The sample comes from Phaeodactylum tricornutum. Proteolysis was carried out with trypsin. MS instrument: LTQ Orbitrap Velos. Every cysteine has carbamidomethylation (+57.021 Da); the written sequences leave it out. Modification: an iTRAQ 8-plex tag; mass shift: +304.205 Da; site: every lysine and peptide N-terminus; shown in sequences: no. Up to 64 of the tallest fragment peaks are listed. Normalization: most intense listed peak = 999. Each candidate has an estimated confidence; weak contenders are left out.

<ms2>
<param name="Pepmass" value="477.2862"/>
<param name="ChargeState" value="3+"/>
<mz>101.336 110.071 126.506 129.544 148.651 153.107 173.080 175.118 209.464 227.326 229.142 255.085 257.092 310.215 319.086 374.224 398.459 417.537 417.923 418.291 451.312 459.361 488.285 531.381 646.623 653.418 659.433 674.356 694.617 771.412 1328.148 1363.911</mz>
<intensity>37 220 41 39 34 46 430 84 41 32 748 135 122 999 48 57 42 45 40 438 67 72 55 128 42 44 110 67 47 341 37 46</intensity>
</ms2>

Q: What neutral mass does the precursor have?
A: (m/z − 1.00728) × 3 = 1428.837 Da.

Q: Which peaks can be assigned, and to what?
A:
175.118: y(1)
488.285: y(4)
674.356: y(5)
771.412: y(6)
418.291: b(1)
531.381: b(2)
659.433: b(3)

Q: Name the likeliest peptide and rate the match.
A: LLQPWLEAR (0.99)

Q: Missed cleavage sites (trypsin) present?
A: The peptide contains none.

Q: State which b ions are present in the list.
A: b1, b2 and b3.

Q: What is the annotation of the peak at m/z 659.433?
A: For m/z 659.433, the assignment is b(3): the first 3 residues (LLQ), charge 1+.

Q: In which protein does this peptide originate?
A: Clathrin heavy chain (CHC, B7G4Y3), residues 844 to 852.